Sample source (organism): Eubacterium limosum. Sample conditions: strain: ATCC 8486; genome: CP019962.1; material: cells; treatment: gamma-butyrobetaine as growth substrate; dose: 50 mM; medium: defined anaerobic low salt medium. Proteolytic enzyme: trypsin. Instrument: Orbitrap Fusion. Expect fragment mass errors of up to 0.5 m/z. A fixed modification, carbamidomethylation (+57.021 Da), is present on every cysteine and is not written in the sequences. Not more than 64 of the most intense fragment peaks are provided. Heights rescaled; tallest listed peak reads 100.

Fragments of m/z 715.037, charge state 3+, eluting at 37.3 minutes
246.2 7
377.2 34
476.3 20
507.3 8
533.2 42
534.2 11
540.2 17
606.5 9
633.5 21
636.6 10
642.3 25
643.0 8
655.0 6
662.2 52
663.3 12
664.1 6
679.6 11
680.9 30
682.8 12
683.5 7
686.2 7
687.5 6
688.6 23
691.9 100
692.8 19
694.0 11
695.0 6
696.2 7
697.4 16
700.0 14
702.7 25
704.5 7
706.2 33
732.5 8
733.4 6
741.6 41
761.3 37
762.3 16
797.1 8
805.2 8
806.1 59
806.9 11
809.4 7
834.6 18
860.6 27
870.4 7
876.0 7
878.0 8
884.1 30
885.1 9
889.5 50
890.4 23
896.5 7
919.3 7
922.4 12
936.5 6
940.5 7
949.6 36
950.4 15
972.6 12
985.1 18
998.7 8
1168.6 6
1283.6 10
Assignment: TVAFAQAIHDGTAVVEGVMAR
Probability correct: 0.99
Runners-up: none in contention
PTMs: none; Elemental formula: C93H151N27O29S; Bond coverage: 9 of 20; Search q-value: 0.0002; Residues whose order the peaks leave open: T1-A3, F4-A13
Peak annotations: y_2 at 246.2; y_3 at 377.2; y_4 at 476.3; y_5 at 533.2; y_5 M+1 at 534.2; b_13-H2O++ at 633.5; b_13++ at 642.3; y_6 at 662.2; y_6 M+1 at 663.3; b_14-H2O++ at 682.8; b_14++ at 691.9; b_15-H2O++ at 732.5; b_15++ at 741.6; y_7 at 761.3; y_7 M+1 at 762.3; b_16-H2O++ at 797.1; b_16++ at 806.1; b_17++ at 834.6; y_8 at 860.6; b_18++ at 884.1; b_9-NH3 at 922.4; y_18++ at 936.5; b_19-H2O++ at 940.5; b_19++ at 949.6; b_20++ at 985.1; b_13 at 1283.6